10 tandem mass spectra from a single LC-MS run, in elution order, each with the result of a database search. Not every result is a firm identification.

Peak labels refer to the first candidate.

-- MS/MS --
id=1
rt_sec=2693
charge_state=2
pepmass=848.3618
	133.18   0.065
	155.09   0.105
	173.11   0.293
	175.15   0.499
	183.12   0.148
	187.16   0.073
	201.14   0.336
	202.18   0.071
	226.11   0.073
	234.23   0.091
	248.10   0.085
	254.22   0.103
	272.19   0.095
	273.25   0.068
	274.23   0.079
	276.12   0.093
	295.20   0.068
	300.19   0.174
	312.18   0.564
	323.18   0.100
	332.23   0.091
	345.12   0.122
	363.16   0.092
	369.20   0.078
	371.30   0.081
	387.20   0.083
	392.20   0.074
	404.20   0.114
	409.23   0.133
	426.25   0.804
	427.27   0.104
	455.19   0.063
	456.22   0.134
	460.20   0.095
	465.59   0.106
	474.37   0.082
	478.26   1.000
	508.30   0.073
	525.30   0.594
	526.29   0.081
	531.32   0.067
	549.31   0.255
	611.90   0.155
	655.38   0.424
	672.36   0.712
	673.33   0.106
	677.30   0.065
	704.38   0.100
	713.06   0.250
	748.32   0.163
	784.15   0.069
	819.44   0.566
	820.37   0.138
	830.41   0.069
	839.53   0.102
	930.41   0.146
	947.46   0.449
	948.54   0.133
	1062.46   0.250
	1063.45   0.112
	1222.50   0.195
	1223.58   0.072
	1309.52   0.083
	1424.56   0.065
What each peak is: 175.15: y1 | 312.18: y2 | 426.25: y3 | 525.30: y4 | 672.36: y5 | 819.44: y6 | 947.46: y7 | 1062.46: y8 | 1222.50: y9 | 611.90: y9^2+ | 1309.52: y10 | 1424.56: y11 | 713.06: y11^2+ | 748.32: y12^2+ | 784.15: y13^2+ | 201.14: b2 | 272.19: b3 | 387.20: b4 | 295.20: y2-NH3 | 409.23: y3-NH3 | 508.30: y4-NH3 | 930.41: y7-NH3 | 183.12: b2-H2O | 369.20: b4-H2O | 456.22: b5-H2O | 173.11: a2 | 474.37: y7^2+ or b5 | 655.38: y10^2+ or y5-NH3 | 839.53: parent-H2O^2+ | 427.27: y3 13C | 526.29: y4 13C | 673.33: y5 13C | 820.37: y6 13C | 948.54: y7 13C | 1063.45: y8 13C | 1223.58: y9 13C
Leading candidate: EAAN[Deamidated]SC[Carbamidomethyl]DQFFVNHR 0.99
Elemental formula: C71H102N22O25S; Error: -1.0 ppm; Share of listed intensity explained: 70%; Precursor neutral mass: 1694.709 Da; Order not fixed by the main ion series: none

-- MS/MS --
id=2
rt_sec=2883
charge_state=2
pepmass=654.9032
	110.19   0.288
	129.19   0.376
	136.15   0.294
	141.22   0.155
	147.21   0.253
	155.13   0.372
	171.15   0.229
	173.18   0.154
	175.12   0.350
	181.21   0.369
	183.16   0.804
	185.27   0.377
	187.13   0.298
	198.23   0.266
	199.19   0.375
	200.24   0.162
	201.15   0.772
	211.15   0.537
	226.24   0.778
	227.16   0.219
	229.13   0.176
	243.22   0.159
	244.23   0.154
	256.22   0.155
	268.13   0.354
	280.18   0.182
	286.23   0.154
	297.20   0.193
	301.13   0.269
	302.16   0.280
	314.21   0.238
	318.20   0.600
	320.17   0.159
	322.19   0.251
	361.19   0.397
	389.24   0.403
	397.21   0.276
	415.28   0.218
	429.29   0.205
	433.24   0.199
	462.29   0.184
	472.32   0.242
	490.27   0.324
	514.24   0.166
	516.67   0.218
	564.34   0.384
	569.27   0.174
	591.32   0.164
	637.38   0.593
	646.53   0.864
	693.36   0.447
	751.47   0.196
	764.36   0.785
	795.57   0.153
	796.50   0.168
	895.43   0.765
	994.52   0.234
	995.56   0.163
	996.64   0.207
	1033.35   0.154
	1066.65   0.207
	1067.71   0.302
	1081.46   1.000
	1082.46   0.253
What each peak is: 147.21: y1 | 361.19: y3 | 569.27: y5 | 795.57: y7 | 1066.65: y10 | 243.22: b2 | 314.21: b3 | 415.28: b4 | 514.24: b5 | 129.19: y1-H2O | 297.20: b3-NH3 | 397.21: b4-H2O | 286.23: a3 | 110.19: immonium H
Leading candidate: GK[Carbamidomethyl]ATVILAHTIK 0.75 or something else 0.25
Precursor neutral mass: 1307.792 Da

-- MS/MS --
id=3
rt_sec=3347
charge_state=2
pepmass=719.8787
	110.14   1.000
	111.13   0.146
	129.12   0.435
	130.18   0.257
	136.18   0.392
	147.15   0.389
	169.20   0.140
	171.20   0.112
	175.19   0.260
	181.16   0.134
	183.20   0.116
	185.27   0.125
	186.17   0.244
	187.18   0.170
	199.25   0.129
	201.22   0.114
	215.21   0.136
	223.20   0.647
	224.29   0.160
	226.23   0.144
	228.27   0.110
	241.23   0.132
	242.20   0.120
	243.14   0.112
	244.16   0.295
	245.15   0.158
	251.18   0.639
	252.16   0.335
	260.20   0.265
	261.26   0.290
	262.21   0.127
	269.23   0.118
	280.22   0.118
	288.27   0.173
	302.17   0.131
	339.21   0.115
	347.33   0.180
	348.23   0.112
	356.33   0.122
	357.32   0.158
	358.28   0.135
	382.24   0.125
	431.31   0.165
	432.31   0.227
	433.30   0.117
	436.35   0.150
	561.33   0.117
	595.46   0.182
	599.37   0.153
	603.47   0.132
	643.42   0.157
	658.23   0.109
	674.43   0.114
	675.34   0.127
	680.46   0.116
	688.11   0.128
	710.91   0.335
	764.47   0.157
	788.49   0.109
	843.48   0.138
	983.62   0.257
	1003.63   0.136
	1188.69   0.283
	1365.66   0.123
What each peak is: none made
Leading candidate: no reliable match
Precursor neutral mass: 1437.743 Da

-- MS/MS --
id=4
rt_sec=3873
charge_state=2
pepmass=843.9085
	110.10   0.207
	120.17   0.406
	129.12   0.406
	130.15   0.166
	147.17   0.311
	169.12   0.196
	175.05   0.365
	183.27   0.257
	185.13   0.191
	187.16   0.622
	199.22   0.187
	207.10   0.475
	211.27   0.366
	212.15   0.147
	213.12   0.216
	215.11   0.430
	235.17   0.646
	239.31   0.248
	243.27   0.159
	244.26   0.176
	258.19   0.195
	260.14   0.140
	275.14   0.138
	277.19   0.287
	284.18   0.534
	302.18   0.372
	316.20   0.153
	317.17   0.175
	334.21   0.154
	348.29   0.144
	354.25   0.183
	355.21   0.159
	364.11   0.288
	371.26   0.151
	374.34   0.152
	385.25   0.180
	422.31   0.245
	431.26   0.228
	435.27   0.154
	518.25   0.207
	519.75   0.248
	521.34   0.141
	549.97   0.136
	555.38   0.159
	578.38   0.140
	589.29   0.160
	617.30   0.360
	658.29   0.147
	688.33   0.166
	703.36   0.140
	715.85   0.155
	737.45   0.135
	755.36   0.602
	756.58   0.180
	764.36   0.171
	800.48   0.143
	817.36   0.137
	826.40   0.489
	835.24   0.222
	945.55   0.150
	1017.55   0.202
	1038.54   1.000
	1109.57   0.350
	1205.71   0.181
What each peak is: 147.17: y1 | 275.14: y2 | 422.31: y3 | 521.34: y4 | 658.29: y5 | 755.36: y6 | 826.40: y7 | 1038.54: y9 | 519.75: y9^2+ | 1109.57: y10 | 555.38: y10^2+ | 215.11: b2 | 302.18: b3 | 578.38: b5 | 129.12: y1-H2O | 258.19: y2-NH3 | 737.45: y6-H2O | 284.18: b3-H2O | 431.26: b4-H2O | 187.16: a2 | 110.10: immonium H | 120.17: immonium F
Leading candidate: DVSFEAPN[Deamidated]APHVFQK 0.98
Elemental formula: C77H111N19O24; Error: -1.5 ppm; Share of listed intensity explained: 46%; Precursor neutral mass: 1685.802 Da; Order not fixed by the main ion series: D1-V2, F4-E5, P7-N8

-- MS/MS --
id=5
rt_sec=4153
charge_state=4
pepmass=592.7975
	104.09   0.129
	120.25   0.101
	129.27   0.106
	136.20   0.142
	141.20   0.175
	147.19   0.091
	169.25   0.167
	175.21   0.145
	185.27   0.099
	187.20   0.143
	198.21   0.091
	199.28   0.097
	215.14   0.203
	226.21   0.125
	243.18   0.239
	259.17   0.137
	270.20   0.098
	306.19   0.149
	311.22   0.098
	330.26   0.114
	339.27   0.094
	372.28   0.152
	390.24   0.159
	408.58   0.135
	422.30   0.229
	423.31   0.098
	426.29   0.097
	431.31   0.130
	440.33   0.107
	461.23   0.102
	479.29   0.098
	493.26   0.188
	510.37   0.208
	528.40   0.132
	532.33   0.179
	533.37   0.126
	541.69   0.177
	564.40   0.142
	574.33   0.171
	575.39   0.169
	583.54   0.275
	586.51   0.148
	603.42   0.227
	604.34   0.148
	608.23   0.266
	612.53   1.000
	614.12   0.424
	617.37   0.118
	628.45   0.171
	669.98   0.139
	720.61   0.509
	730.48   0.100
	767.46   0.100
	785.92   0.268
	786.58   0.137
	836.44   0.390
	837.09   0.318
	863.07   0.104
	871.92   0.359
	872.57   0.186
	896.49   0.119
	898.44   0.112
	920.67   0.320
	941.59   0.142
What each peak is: 175.21: y1 | 306.19: y2 | 612.53: y9^2+ | 669.98: y10^2+ | 720.61: y11^2+ | 785.92: y12^2+ | 836.44: y13^2+ | 871.92: y14^2+ | 920.67: y15^2+ | 614.12: y15^3+ | 243.18: b2 | 528.40: b5 | 898.44: b16^2+ | 215.14: a2 | 104.09: immonium M
Leading candidate: QNLTAPATMTDWRPIVHEMR selected as M+1 0.99
Elemental formula: C102H163N31O30S2; Share of listed intensity explained: 39%; Precursor neutral mass: 2367.161 Da (M+1 peak); Order not fixed by the main ion series: Q1-N2, L3-A5, W12-V16, H17-E18

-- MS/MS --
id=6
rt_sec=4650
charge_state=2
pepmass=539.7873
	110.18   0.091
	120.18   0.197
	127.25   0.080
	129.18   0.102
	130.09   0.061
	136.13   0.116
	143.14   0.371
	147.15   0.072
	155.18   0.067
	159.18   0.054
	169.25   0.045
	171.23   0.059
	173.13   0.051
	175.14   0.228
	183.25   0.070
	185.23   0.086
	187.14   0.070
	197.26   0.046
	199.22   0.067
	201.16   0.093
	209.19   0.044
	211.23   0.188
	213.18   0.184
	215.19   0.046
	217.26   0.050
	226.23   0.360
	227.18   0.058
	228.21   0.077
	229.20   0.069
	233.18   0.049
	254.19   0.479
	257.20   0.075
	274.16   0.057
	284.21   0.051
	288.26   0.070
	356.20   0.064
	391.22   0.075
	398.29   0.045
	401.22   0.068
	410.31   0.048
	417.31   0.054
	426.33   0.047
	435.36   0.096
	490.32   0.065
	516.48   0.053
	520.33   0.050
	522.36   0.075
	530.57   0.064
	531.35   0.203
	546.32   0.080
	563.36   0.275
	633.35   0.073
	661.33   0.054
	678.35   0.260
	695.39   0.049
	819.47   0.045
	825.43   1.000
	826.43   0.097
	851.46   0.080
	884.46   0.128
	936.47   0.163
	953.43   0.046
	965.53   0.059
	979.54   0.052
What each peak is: none made
Leading candidate: unidentified
Precursor neutral mass: 1077.560 Da

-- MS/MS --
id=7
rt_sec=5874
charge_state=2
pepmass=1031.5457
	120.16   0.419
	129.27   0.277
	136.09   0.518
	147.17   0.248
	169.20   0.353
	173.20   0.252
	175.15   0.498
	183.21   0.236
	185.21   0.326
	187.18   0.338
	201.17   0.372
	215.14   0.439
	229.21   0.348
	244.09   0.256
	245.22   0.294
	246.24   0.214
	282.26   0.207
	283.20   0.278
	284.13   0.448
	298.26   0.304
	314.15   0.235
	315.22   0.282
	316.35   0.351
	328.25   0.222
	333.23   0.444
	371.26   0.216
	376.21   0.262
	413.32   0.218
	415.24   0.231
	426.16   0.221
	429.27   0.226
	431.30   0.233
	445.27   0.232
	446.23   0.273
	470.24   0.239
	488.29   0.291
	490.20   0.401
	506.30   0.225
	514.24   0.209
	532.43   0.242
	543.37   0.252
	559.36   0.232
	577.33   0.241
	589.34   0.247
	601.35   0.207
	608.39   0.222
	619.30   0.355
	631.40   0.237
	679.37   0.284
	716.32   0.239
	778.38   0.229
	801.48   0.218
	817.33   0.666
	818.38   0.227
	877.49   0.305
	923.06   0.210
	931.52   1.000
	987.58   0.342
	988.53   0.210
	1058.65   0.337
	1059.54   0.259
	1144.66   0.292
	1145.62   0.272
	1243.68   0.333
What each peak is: 175.15: y1 | 490.20: y4 | 619.30: y5 | 716.32: y6 | 817.33: y7 | 1144.66: y10 | 1243.68: y11 | 215.14: b2 | 314.15: b3 | 371.26: b4 | 601.35: y5-H2O | 801.48: b8-NH3 | 187.18: a2 | 514.24: a6 | 136.09: immonium Y
Leading candidate: TLVGNGYLVITITPEEGER selected as M+1 0.90 or TLVGN[Deamidated]GYLVITITPEEGER 0.10
Elemental formula: C91H149N23O31; Share of listed intensity explained: 27%; Precursor neutral mass: 2061.077 Da (M+1 peak); Order not fixed by the main ion series: T1-L2, N5-L8, I10-I12, E16-E18

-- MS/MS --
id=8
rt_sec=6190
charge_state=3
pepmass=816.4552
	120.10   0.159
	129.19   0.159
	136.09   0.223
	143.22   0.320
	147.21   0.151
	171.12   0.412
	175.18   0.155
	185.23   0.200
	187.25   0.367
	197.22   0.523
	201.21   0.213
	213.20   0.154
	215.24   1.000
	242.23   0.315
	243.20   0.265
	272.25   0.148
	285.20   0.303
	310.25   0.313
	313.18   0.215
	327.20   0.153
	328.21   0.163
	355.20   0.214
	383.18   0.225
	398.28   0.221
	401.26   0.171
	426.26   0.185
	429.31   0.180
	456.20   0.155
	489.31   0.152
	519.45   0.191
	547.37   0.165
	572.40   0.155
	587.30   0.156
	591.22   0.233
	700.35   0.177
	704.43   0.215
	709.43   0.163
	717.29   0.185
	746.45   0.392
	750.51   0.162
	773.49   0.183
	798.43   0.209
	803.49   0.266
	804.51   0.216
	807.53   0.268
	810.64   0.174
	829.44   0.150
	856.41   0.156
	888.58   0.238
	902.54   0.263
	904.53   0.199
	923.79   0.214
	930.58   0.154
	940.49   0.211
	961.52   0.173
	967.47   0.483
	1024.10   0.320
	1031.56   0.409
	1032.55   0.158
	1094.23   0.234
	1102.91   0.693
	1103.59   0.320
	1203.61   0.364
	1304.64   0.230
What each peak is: 175.18: y1 | 572.40: y5 | 904.53: y8 | 961.52: y9 | 201.21: b2 | 327.20: y3-H2O | 709.43: b8-NH3 | 328.21: y3-NH3 or b7^2+ | 810.64: parent-H2O^3+ | 120.10: immonium F
Leading candidate: TVLVGNAAQTLHPIAGQGFNLGLR 0.35 or something else 0.65
Precursor neutral mass: 2446.344 Da

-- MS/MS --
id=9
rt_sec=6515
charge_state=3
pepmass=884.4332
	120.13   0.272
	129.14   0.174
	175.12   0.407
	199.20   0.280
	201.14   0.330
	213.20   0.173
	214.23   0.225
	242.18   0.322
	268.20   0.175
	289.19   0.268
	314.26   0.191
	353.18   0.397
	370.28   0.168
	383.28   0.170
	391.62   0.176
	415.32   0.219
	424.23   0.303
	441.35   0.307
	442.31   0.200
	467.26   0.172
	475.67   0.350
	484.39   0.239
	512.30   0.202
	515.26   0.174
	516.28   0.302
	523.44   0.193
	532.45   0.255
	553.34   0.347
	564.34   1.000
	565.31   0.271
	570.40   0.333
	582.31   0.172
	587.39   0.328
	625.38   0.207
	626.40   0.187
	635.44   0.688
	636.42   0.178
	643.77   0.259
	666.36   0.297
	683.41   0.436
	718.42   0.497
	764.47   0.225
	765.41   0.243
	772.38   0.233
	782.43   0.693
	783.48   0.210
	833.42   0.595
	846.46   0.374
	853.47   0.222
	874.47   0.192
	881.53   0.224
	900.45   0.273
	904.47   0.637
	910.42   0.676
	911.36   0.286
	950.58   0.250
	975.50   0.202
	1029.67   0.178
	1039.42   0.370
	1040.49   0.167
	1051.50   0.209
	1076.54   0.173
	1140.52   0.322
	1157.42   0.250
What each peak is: 175.12: y1 | 467.26: y3 | 564.34: y4 | 635.44: y5 | 853.47: y7 | 910.42: y8 | 1039.42: y9 | 1140.52: y10 | 242.18: b2 | 370.28: b3 | 441.35: b4 | 570.40: b5 | 683.41: b6 | 881.53: b8 | 900.45: b17^2+ | 353.18: b3-NH3 | 424.23: b4-NH3 | 553.34: b5-NH3 | 666.36: b6-NH3 | 950.58: b9-H2O | 214.23: a2 | 764.47: b7-H2O or y6-H2O | 765.41: b7-NH3 or y6-NH3 | 782.43: y6 or b7 | 565.31: y4 13C | 636.42: y5 13C | 911.36: y8 13C | 1040.49: y9 13C
Leading candidate: QLQAEIVVSLVDSQ[Deamidated]TEGAM[Oxidation]APYER 0.90
Elemental formula: C113H183N29O42S; Error: -0.7 ppm; Share of listed intensity explained: 51%; From protein: Uncharacterized protein (SPN3US_0022, G5DEB5); Position in protein: 289-312; Precursor neutral mass: 2650.278 Da; Order not fixed by the main ion series: Q1-L2, S9-Q14, A18-M19, Y22-E23

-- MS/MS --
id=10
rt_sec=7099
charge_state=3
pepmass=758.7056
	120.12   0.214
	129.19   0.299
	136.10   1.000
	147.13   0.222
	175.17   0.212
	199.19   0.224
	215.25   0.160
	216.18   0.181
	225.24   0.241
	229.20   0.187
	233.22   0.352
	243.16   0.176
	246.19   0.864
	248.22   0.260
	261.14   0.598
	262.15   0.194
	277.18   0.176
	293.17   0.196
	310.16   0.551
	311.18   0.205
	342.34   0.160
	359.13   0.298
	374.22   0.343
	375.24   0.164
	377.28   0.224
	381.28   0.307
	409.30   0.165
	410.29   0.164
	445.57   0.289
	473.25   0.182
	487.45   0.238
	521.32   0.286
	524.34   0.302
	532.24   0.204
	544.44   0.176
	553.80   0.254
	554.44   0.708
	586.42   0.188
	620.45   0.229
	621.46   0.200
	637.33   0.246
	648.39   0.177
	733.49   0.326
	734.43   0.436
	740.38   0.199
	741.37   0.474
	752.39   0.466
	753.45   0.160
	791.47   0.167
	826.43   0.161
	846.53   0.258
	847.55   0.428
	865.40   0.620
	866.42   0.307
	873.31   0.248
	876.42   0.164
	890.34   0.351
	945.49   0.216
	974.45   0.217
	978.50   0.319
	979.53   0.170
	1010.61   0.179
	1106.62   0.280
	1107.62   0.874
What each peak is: 147.13: y1 | 248.22: y2 | 377.28: y3 | 524.34: y4 | 637.33: y5 | 752.39: y6 | 865.40: y7 | 978.50: y8 | 216.18: b2 | 890.34: b9 | 873.31: b9-NH3 | 648.39: b12^2+ or b6 | 120.12: immonium F | 136.10: immonium Y | 753.45: y6 13C | 866.42: y7 13C | 979.53: y8 13C
Leading candidate: SQAM[Oxidation]VDGNAYELLLDLFETK selected as M+1 0.55 or SQSMVDGNAYELLLDLFETK selected as M+1 0.45
Precursor neutral mass: 2273.095 Da (M+1 peak)

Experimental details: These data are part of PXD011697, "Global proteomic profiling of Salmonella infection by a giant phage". Sample source (organism): Salmonella phage SPN3US. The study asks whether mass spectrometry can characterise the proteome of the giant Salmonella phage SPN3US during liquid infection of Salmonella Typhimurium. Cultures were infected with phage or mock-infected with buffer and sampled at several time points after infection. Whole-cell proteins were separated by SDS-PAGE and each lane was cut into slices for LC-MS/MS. Sample conditions: material: cells; medium: M9CA medium with glucose. The proteins were cleaved with trypsin. What were the spectra measured on? Orbitrap Fusion Lumos. Fragment masses are of low resolution, good to about 0.5 m/z.